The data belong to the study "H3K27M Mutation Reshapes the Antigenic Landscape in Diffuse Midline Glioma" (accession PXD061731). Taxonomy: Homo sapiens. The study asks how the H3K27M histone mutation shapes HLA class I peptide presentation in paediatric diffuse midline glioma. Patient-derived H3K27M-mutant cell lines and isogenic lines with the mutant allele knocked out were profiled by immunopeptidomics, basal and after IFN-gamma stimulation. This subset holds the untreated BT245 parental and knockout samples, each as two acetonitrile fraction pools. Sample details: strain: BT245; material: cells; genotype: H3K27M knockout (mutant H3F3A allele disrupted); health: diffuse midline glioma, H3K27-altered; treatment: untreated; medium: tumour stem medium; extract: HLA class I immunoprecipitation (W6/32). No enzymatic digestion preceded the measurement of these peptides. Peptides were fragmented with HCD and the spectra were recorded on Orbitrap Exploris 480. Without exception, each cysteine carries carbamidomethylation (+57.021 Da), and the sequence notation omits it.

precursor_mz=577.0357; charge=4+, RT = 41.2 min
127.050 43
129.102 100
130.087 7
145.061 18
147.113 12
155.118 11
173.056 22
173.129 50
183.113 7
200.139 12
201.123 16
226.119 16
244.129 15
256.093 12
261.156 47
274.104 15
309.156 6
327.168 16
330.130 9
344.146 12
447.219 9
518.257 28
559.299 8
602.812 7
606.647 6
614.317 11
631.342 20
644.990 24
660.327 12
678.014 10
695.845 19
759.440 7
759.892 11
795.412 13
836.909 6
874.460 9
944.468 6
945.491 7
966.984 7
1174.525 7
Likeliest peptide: KSGAWGAQEAEM(+15.99)KVLESPENK [fairly high, 90%]
Mass error: +3.5 ppm
Intensity explained: 34%
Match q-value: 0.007
Source protein: EH domain-binding protein 1-like protein 1 (EHBP1L1, Q8N3D4)
Residues: 948-968
Taxon: Homo sapiens
Precursor neutral mass: 2304.114 Da
Order not shown by the fragments: K1-E9, E11-S17, P18-E19
Interpreted peaks: 129.102 -> y1-H2O; 261.156 -> y2; 695.845 -> y12^2+; 327.168 -> b4-NH3; 244.129 -> y4^2+; 147.113 -> y1; 660.327 -> y11^2+; 130.087 -> y1-NH3